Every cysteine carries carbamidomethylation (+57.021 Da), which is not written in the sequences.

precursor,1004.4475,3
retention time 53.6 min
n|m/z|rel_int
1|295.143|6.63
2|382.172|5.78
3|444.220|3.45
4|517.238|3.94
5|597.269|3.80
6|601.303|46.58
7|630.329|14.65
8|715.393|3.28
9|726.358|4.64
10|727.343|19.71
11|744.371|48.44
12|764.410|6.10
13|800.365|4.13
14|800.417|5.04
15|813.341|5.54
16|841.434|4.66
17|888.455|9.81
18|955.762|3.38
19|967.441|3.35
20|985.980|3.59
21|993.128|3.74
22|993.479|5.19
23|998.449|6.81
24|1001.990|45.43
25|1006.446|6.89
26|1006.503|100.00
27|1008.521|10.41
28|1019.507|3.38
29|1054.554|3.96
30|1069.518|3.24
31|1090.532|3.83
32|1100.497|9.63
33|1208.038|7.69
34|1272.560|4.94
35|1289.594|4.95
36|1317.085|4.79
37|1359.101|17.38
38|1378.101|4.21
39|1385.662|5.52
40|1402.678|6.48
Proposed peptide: FFSSQSENDMISLDEYVENM(ox)KPEQK - 0.30; alternatively FFSSQSENDM(ox)ISLDEYVENMKPEQK - 0.25
Localization is not certain.
Neutral mass: 3010.321 Da
Fragment matches for the first candidate:
1359.101  y23++
1208.038  y20++
998.449  p-H2O+++
295.143  b2
382.172  b3
813.341  b7
1054.554  y9-CH4SO
597.269  b5

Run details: The biological source of the sample is Arabidopsis thaliana. The study asks how the kinetochore protein KNL2 is degraded in Arabidopsis and tests the role of the APC/C ubiquitin ligase. Tagged KNL2 was affinity-purified from Arabidopsis suspension cells, and the co-purified proteins were identified by gel-based LC-MS/MS to find interaction partners, including ubiquitin-pathway proteins. Sample conditions: extract: IgG bead affinity purification, in-gel tryptic digest. Protease for the digest: trypsin. Mass spectrometer used: maXis.